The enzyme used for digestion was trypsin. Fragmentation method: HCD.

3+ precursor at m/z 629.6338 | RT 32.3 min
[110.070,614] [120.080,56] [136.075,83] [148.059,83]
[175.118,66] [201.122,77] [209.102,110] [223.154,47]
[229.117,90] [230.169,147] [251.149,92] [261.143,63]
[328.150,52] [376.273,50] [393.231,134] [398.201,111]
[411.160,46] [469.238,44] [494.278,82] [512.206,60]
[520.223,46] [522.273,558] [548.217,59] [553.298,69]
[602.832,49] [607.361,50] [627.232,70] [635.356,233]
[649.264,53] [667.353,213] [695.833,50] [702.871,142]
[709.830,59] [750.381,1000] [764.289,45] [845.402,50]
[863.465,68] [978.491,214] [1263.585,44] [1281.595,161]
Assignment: [TMT6plex]-YEIDLDTSDHAHLE (0.99)
Formula: C79[13C]4H124N19[15N]O30
Mass error: -5.4 ppm
Cleavages seen: 11 of 13
Explained peaks:
110.070	immonium H
136.075	immonium Y
148.059	y1
201.122	internal ID-CO
209.102	internal HA
223.154	internal HL-CO
229.117	internal ID
230.169	whole tag
251.149	internal HL
261.143	y2
393.231	b1
398.201	y3
411.160	internal SDHA
469.238	y4
494.278	a2
522.273	b2
607.361	a3
635.356	b3
709.830	b10 2+
750.381	b4
863.465	b5
978.491	b6
1263.585	b9-H2O
1281.595	b9